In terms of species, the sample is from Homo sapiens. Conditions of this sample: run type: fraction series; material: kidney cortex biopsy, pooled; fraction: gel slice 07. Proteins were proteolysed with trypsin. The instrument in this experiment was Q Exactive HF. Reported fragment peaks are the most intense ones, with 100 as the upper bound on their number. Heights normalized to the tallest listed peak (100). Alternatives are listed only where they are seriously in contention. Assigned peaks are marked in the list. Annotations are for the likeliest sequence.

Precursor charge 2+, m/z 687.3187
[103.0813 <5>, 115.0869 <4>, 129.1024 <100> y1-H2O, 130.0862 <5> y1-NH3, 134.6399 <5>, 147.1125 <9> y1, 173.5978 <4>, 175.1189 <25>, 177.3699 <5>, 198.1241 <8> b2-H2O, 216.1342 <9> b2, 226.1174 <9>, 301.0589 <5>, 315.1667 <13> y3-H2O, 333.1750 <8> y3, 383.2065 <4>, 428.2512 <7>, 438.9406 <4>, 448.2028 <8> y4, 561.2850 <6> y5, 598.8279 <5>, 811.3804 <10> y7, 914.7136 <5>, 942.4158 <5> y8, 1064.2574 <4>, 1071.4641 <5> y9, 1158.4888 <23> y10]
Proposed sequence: SKSEMSYIDGEK
Conf.: 99%
Could also be: none
Modified residues: none | Molecular formula: C57H92N14O23S | Bonds covered: 8 of 11 | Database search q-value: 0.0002 | Source protein: Sorbin and SH3 domain-containing protein 1 (SORBS1, Q9BX66) | Precursor neutral mass: 1372.623 Da